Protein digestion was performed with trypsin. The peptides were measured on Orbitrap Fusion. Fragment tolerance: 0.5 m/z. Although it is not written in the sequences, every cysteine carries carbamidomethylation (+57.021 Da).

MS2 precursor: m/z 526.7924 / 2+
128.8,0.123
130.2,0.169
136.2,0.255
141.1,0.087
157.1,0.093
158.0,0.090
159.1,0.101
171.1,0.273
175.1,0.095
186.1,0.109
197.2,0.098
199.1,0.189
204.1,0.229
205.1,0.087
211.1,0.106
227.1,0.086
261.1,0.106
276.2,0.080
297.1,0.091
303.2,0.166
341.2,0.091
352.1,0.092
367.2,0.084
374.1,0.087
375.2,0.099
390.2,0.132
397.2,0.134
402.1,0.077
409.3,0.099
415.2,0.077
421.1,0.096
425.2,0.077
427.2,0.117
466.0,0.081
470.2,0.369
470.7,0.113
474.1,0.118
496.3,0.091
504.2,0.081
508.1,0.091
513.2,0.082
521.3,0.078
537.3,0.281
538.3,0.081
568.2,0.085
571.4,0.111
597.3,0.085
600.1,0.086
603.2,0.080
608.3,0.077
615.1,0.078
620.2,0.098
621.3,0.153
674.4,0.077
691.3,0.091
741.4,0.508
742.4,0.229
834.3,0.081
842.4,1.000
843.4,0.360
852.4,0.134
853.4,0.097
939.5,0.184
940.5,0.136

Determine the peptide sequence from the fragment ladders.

The neutral mass of the precursor (m/z 526.7924, 2+) is 1051.570 Da.

The y ladder begins at 19.018 (water plus a proton) and is read from the C-terminus:
y2 204.1: +185.1 = a gap (could be A + N, or G + K/Q, in either order)
y3 303.2: +99.1 = V
y4 390.2: +87.0 = S
y5 537.3: +147.1 = F
y7 741.4: +204.1 = a gap (could be F + G, or G + M(+15.99), in either order)
y8 842.4: +101.0 = T
y9 939.5: +97.1 = P
Remaining mass between the last y ion and MH+: 113.1 = L/I

These singly charged ions give only part of the sequence: LPT[204.1 Da]FSV[185.1 Da]. Any L could be I.

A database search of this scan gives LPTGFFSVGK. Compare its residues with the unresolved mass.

204.1 Da is GF, whose residues add up to 204.090.
185.1 Da is GK, whose residues add up to 185.116.
Total: 1051.570 Da calculated, 1051.570 Da from the precursor.

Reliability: almost certain, 99%
Fragment matches: 842.4 (y8+); 741.4 (y7+); 470.2 (y9++); 843.4 (y8+ 13C); 537.3 (y5+); 204.1 (y2+); 742.4 (y7+ 13C); 939.5 (y9+); 303.2 (y3+); 940.5 (y9+ 13C); 390.2 (y4+); 186.1 (y2-H2O+); 211.1 (b2+); 341.2 (a4+); 538.3 (y5+ 13C)